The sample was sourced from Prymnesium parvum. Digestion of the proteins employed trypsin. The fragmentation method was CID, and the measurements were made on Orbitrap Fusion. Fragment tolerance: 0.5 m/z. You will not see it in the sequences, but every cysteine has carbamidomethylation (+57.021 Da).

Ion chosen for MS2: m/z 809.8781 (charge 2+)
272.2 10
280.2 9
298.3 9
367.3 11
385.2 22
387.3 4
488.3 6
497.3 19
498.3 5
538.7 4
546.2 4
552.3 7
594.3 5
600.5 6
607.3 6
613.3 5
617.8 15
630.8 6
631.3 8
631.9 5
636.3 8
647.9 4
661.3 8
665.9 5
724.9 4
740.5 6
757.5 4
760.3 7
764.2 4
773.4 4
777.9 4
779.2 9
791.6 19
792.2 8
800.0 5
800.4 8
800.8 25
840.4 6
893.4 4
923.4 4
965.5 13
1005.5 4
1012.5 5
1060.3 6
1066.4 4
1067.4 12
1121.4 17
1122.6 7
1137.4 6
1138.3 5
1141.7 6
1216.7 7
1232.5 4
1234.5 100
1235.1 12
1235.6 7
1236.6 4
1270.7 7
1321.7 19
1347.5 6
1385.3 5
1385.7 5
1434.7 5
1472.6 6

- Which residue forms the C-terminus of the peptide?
  K, lysine.

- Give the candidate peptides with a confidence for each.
  SPLSPATWTAEEDSK, 99%

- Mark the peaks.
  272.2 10 ?
280.2 9 b3-H2O
298.3 9 b3
367.3 11 b4-H2O
385.2 22 b4
387.3 4 ?
488.3 6 ?
497.3 19 ?
498.3 5 ?
538.7 4 ?
546.2 4 ?
552.3 7 ?
594.3 5 ?
600.5 6 ?
607.3 6 y5
613.3 5 ?
617.8 15 y11++
630.8 6 ?
631.3 8 ?
631.9 5 ?
636.3 8 b7-H2O
647.9 4 ?
661.3 8 ?
665.9 5 ?
724.9 4 ?
740.5 6 ?
757.5 4 ?
760.3 7 ?
764.2 4 ?
773.4 4 ?
777.9 4 ?
779.2 9 y7
791.6 19 ?
792.2 8 ?
800.0 5 ?
800.4 8 ?
800.8 25 precursor-H2O++
840.4 6 b8
893.4 4 ?
923.4 4 b9-H2O
965.5 13 y8
1005.5 4 ?
1012.5 5 b10
1060.3 6 ?
1066.4 4 y9
1067.4 12 ?
1121.4 17 ?
1122.6 7 ?
1137.4 6 y10
1138.3 5 y10 isotope
1141.7 6 b11
1216.7 7 y11-H2O
1232.5 4 ?
1234.5 100 y11
1235.1 12 ?
1235.6 7 ?
1236.6 4 ?
1270.7 7 b12
1321.7 19 y12
1347.5 6 ?
1385.3 5 ?
1385.7 5 b13
1434.7 5 y13
1472.6 6 b14

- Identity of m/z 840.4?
  The ion at m/z 840.4 is b8, corresponding to the first 8 residues (SPLSPATW), charge 1+.